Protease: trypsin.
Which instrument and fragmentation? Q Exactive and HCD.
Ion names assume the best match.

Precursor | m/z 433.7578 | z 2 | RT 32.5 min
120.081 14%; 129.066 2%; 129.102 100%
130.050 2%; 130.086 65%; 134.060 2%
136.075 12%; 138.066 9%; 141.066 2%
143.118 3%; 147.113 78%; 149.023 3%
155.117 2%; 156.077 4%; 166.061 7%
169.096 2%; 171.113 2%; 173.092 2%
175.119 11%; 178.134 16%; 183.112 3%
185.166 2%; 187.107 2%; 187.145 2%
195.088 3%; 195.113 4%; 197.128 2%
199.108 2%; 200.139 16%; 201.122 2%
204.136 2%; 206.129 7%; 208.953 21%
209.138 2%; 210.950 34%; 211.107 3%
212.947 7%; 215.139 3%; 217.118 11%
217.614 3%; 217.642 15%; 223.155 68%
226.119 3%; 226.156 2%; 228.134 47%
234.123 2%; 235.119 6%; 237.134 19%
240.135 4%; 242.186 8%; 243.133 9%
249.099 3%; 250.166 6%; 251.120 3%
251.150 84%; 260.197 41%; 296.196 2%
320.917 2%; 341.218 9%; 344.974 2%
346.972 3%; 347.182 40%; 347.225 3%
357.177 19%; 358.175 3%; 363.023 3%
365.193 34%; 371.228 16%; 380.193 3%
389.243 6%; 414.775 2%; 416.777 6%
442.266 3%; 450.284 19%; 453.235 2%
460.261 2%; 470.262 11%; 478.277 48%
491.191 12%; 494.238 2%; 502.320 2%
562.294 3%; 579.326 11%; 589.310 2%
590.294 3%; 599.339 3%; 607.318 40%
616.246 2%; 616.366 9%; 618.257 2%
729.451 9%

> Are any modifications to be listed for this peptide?
No, nothing to report.

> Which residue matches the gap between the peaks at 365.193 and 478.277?
Measured gap 113.084 versus residue mass 113.084: a match to leucine or isoleucine (L/I).

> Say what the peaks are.
y1 +K: 147.113
y2 +I: 260.197
y3 +E: 389.243
y4 +I: 502.320
y5 +N: 616.366
y6 +L: 729.451
b2 +HL: 251.150
b3 +N: 365.193
b4 +I: 478.277
b5 +E: 607.318
y1-H2O: 129.102
y1-NH3: 130.086
y2-H2O: 242.186
y3-H2O: 371.228
y5-NH3: 599.339
b3-H2O: 347.182
b5-H2O: 589.310
b5-NH3: 590.294
a2: 223.155
a4: 450.284
a5: 579.326
internal-LN-CO: 200.139
internal-IE-CO: 215.139
internal-LN: 228.134
internal-IE: 243.133
internal-LNI: 341.218
internal-NIE: 357.177
internal-LNIE: 470.262

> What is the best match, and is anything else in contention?
HLNIEIK
ID confidence: confident, 99%